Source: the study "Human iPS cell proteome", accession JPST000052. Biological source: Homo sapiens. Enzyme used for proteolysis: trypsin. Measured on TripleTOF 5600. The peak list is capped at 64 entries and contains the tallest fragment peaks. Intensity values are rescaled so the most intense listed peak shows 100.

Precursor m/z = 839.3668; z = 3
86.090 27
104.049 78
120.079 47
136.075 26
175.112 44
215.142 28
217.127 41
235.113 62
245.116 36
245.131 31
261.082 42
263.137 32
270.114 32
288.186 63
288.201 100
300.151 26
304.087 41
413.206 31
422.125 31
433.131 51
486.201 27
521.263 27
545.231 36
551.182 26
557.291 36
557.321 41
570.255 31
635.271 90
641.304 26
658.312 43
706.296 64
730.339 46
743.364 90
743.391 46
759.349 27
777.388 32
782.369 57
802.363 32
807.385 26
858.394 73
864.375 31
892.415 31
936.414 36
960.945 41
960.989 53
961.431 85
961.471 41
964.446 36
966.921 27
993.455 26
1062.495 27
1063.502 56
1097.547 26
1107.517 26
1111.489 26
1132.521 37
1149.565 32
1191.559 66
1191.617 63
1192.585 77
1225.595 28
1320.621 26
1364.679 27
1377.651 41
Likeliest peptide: DGMEYPFIGEGEPHVDGEPGDLR, probability 90%
Modifications: none; Formula: C109H158N28O39S; Monoisotopic mass: 2515.0962 Da; Mass error: -7.0 ppm; Share of listed intensity explained: 28%; Bonds covered: 10 of 22; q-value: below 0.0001; Species: Homo sapiens
Fragment matches: 288.20 = y2, 743.36 = y7, 635.27 = PHVDGE internal, 858.39 = y8, 1191.56 = y11, 782.37 = y15^2+, 433.13 = b4, 120.08 = imm F, 960.95 = y18^2+, 1377.65 = y13, 557.29 = y5, 1320.62 = y12, 136.08 = imm Y, 300.15 = IGE internal